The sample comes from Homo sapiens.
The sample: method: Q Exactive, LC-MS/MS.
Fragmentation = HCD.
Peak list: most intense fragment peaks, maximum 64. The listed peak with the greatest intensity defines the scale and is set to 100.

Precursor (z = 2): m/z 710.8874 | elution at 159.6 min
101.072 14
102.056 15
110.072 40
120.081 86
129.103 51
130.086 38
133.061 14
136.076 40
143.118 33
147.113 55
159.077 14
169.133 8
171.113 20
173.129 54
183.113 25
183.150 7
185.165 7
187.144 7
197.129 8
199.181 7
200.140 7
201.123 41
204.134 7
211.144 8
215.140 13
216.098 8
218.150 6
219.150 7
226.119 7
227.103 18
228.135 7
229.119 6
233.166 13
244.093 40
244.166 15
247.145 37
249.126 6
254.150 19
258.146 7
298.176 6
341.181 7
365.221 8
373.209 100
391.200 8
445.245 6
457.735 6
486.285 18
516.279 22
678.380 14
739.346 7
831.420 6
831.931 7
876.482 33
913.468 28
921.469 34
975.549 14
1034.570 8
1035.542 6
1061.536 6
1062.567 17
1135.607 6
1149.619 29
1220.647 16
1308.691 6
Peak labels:
* 147.113 = y1
* 373.209 = y3
* 486.285 = y4
* 876.482 = y7
* 975.549 = y8
* 1062.567 = y9
* 1149.619 = y10
* 1220.647 = y11
* 201.123 = b2
* 129.103 = y1-H2O
* 130.086 = y1-NH3
* 258.146 = y2-H2O
* 183.113 = b2-H2O
* 254.150 = b3-H2O
* 341.181 = b4-H2O
* 173.129 = a2
* 244.166 = a3
* 159.077 = internal SA
* 183.150 = internal LP-CO
* 200.140 = internal NL-CO
* 211.144 = internal LP
* 227.103 = internal PE
* 228.135 = internal NL
* 391.200 = internal YNL
* 102.056 = E immonium
* 136.076 = Y immonium
Top candidate: LSASSVYNLLPEK (prob. 99%)
Calculated monoisotopic mass: 1419.7609 Da
Mass error: -0.5 ppm
Explained intensity: 53%
Backbone bonds with an ion: 8 of 12
Protein: Alpha-2-macroglobulin (A2M, P01023)
Location: 613-625
Organism: Homo sapiens
Order not fixed by the main ion series: L1-S2, Y7-L9, P11-E12